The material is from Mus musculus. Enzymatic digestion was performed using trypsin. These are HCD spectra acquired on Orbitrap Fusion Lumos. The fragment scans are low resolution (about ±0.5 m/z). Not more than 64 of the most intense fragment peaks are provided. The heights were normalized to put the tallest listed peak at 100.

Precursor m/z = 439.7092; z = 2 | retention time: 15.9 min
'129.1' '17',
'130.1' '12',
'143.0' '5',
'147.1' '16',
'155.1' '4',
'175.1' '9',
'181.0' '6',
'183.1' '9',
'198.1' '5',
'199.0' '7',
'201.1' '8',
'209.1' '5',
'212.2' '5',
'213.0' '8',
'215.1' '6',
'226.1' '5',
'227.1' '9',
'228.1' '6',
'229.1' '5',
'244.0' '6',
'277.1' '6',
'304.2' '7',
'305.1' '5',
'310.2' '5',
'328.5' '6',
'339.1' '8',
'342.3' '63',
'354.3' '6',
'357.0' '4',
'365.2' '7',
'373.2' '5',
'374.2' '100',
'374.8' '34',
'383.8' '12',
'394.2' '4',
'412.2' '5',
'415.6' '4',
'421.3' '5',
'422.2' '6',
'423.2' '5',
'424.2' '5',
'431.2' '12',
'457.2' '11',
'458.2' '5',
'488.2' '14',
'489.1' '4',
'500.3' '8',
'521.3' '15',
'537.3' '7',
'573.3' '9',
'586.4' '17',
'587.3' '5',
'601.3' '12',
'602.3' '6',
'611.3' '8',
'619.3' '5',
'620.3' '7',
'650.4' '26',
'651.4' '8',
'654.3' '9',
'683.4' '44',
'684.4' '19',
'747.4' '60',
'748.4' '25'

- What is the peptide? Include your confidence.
  1) MPEM(+15.99)NIK 0.90

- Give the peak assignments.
  374.2 -> y3, 747.4 -> y6, 650.4 -> y5, 748.4 -> y6 isotope, 129.1 -> y1-H2O, 147.1 -> y1, 521.3 -> y4, 201.1 -> a2, 651.4 -> y5 isotope, 619.3 -> b5

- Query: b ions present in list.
  b5.